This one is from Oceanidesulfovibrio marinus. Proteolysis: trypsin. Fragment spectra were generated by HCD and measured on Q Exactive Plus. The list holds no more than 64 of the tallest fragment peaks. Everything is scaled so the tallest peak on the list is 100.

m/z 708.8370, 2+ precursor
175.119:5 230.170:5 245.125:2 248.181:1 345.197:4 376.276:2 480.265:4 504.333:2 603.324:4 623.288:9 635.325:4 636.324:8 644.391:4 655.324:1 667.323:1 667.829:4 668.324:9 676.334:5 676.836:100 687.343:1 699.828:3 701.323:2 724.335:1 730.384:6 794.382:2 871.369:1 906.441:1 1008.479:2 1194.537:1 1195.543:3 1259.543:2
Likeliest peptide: [TMT6plex]-DYDTM[Oxidation]VGQSR
Match confidence: 0.99
PTMs: a TMT 6/10/11-plex tag on the N-terminus and oxidation on M5
Calculated monoisotopic mass: 1415.6554 Da
Precursor error: +2.9 ppm
Matched intensity: 73%
Cleavages seen: 5 of 9
Source protein: FlgO domain-containing protein (DQK91_11880, A0A6P1ZJI6)
Residues: 292-301
Protein's organism: Oceanidesulfovibrio marinus
Measured neutral mass: 1415.659 Da
Annotation: y1 at 175.119, intact tag at 230.170, y2-NH3 at 245.125, b1 at 345.197, a2 at 480.265, b3 at 623.288, parent-CH4SO²⁺ at 676.836, parent-H2O²⁺ at 699.828, b4 at 724.335, y7-CH4SO at 730.384, y7 at 794.382, b5 at 871.369, b6-CH4SO at 906.441, y9-CH4SO at 1008.479